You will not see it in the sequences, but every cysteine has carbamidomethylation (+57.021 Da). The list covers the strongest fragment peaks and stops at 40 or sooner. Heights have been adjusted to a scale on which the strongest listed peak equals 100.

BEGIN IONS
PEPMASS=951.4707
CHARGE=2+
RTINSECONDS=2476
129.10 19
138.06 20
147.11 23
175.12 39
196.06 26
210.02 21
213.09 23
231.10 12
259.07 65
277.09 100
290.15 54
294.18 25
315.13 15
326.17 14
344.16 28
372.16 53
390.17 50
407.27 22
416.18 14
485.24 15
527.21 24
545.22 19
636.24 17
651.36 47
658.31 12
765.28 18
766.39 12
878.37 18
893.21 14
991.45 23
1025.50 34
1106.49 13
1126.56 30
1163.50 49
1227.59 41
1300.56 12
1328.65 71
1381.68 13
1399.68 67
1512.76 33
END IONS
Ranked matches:
1. EM[Oxidation]ILATTTGTTDANRYK (prob. 99%)
PTMs: oxidation on M2 | Elemental formula: C79H132N22O30S | Calculated mass: 1900.9200 Da | Error: +3.6 ppm | Cleavages seen: 10 of 16 | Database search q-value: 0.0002 | Source protein: Glycine reductase complex protein GrdD (grdD, Q73R52) | Measured neutral mass: 1900.927 Da
Peak assignments: y_1-H2O+ at 129.10 | y_1+ at 147.11 | b_2-CH4SO+ at 213.09 | b_2-H2O+ at 259.07 | b_2+ at 277.09 | b_3-CH4SO+ at 326.17 | b_3-H2O+ at 372.16 | b_3+ at 390.17 | b_4-H2O+ at 485.24 | y_5+ at 651.36 | y_6+ at 766.39 | y_9+ at 1025.50 | y_10+ at 1126.56 | y_11+ at 1227.59 | y_12+ at 1328.65 | y_13-H2O+ at 1381.68 | y_13+ at 1399.68 | y_14+ at 1512.76

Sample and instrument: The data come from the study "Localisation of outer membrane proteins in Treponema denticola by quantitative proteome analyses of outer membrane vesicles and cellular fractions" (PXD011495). Taxonomy: Treponema denticola ATCC 35405. Conditions of this sample: strain: ATCC 35405. Peptides were generated by digestion with trypsin. The spectra were recorded on Q Exactive.